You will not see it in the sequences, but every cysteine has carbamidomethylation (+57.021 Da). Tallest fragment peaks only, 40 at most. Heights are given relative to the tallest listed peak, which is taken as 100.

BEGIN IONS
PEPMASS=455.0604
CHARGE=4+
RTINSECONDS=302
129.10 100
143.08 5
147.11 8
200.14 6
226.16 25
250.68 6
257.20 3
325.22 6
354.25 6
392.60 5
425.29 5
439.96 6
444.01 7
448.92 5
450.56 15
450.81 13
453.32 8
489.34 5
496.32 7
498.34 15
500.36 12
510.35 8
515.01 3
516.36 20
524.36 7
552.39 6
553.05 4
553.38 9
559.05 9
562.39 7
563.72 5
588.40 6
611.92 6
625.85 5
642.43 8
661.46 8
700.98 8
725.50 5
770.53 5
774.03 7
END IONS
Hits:
* AAKPKVVKPKKAAPKKK, confident
PTMs: none
Elemental formula: C85H157N25O18
Calculated monoisotopic mass: 1816.2138 Da
Mass error: -0.7 ppm
Explained intensity: 86%
Protein match: Histone H1.2 (H1-2, P16403)
Taxon: Homo sapiens
Neutral mass: 1816.212 Da
Residues whose order the peaks leave open: P9-K10, P14-K15
Fragment ions:
129.10 → y1-H2O
143.08 → b2
147.11 → y1
200.14 → internal AK
226.16 → internal KP
250.68 → y4(2+)
257.20 → y2-H2O
325.22 → internal PKV
354.25 → internal KPK
392.60 → b11(3+)
425.29 → internal AKPK
439.96 → b13(3+)
450.56 → prec-H2O(4+)
450.81 → prec-NH3(4+)
453.32 → internal KPKV
496.32 → b5
498.34 → y9(2+)
500.36 → y4
515.01 → b15(3+)
516.36 → y14(3+)
524.36 → b10(2+)
552.39 → internal PKVVK
559.05 → y15(3+)
562.39 → y10(2+)
588.40 → b11(2+)
611.92 → y11(2+)
642.43 → y6
661.46 → y12(2+)
725.50 → y13(2+)
770.53 → y7
774.03 → y14(2+)

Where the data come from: Organism(s): Homo sapiens. Sample conditions: material: breast milk. The digest was prepared with trypsin. Peptide fragmentation: HCD.